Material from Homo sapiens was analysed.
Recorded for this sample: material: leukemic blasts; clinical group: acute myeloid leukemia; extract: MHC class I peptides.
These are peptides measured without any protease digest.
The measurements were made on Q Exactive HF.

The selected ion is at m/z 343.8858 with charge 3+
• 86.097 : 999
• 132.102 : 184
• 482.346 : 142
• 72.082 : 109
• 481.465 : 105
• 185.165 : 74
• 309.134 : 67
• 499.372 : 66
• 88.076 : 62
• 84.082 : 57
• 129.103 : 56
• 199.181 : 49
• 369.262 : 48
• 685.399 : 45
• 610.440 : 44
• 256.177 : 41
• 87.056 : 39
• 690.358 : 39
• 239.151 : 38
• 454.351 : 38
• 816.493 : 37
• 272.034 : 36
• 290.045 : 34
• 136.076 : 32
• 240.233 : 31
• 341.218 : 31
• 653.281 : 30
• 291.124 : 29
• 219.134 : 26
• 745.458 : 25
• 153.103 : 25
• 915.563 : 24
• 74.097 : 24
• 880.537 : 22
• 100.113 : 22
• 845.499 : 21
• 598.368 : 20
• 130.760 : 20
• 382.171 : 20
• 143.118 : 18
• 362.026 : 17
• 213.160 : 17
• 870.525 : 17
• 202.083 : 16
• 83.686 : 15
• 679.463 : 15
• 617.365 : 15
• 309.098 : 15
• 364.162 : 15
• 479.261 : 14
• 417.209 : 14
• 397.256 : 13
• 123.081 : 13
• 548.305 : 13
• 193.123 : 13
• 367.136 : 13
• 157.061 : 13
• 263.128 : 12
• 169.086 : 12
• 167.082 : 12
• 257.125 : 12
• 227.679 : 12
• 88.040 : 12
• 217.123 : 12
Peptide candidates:
1. VRLLKNSSL (0.98)
Modifications: none | Formula: C45H84N14O13 | Error: +1.3 ppm | Intensity explained: 58% | Bond coverage: 6 of 8 | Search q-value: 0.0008 | Protein match: Ubiquitin carboxyl-terminal hydrolase 40 (USP40, Q9NVE5) | Residues: 407-415 | Protein's organism: Homo sapiens | Order not shown by the fragments: V1-R2, N6-S7
Marked peaks: V immonium at 72.082 | K-NH3 immonium at 84.082 | L/I immonium at 86.097 | N immonium at 87.056 | y1 at 132.102 | int. NS at 202.083 | y2 at 219.134 | b2-NH3 at 239.151 | b2 at 256.177 | b3 at 369.262 | b7-H2O²⁺ at 397.256 | int. KNSS at 417.209 | a4 at 454.351 | b4 at 482.346 | y5 at 548.305 | b5 at 610.440 | b8-H2O at 880.537